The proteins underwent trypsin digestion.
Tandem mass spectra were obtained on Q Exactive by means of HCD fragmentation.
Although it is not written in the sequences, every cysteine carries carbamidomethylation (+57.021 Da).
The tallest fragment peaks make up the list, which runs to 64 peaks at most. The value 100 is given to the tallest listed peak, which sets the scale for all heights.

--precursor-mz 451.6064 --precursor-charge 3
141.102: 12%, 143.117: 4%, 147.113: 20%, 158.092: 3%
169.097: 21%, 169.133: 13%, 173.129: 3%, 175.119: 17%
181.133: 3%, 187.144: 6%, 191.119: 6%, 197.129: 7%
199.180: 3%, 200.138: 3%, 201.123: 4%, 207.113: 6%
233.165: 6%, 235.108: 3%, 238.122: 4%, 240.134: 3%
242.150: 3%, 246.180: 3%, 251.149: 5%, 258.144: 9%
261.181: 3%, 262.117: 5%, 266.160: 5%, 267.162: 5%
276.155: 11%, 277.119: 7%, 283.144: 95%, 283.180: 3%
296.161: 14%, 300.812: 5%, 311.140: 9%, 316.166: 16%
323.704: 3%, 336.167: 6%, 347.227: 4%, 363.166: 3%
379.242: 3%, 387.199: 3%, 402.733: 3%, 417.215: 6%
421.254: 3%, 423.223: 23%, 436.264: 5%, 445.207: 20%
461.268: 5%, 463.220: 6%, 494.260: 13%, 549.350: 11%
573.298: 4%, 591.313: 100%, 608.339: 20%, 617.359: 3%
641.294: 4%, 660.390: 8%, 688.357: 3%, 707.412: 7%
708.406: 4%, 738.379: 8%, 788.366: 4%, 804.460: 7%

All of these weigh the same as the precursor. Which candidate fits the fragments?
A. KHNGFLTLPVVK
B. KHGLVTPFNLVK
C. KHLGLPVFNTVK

KHLGLPVFNTVK, candidate C. Count of matched b and y ions: 4 for A, 4 for B and 13 for C.

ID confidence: 99%
Identified fragments: y(1) 147.113 | y(2) 246.180 | y(3) 347.227 | y(4) 461.268 | y(5) 608.339 | y(6) 707.412 | y(7) 804.460 | y(7)^2 402.733 | b(2) 266.160 | b(3) 379.242 | b(4) 436.264 | b(5) 549.350 | b(6)^2 323.704 | y(5)-NH3 591.313 | y(5)-NH3^2 296.161 | internal FNT 363.166 | internal HLGL 421.254